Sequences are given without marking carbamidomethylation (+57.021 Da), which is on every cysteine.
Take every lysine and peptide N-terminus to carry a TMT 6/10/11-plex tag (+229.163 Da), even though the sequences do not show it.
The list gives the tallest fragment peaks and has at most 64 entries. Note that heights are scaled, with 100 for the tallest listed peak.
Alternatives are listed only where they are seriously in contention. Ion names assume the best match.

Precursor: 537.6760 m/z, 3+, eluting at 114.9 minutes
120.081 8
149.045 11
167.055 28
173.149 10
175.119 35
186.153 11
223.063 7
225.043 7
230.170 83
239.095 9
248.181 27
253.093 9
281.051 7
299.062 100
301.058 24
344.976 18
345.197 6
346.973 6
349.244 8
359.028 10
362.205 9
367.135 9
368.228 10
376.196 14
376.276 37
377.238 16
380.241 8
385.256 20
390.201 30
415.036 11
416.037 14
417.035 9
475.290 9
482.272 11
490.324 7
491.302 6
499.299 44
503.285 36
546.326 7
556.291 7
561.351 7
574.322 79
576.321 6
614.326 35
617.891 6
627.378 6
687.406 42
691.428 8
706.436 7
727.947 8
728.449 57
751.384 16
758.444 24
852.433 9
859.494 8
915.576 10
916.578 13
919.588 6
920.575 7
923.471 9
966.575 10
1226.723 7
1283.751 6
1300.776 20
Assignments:
m/z 376.28: y1 +K
m/z 491.30: y2 +D
m/z 919.59: y4 +AK
m/z 561.35: y6^2 +TT
m/z 617.89: y7^2 +L
m/z 377.24: b1 +F
m/z 490.32: b2 +L
m/z 349.24: a1
m/z 120.08: imm(F)
m/z 230.17: whole tag
Leading candidate: FLTTAKDK (very likely)
Modifications: only the fixed ones; Precursor error: +3.1 ppm; Share of listed intensity explained: 16%; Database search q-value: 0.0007; Taxon: Homo sapiens
Probably co-isolated: CLALATHDNPLR (3+, m/z 537.29): y1 175.12, y3 385.26, y4 499.30, b2 503.29, b3 574.32, y5 614.33, b4 687.41, y6 751.38, b5 758.44, y7 852.43, b6 859.49, y8 923.47

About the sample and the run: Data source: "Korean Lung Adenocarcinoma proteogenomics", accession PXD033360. The biological source of the sample is Homo sapiens. Recorded for this sample: material: lung tissue; clinical group: never-smoker lung adenocarcinoma without EGFR or ALK alteration; extract: tryptic peptides, high-pH reversed-phase fraction, global proteome; fraction: 3. Proteolytic enzyme: trypsin. Instrument: Q Exactive; fragmentation: HCD.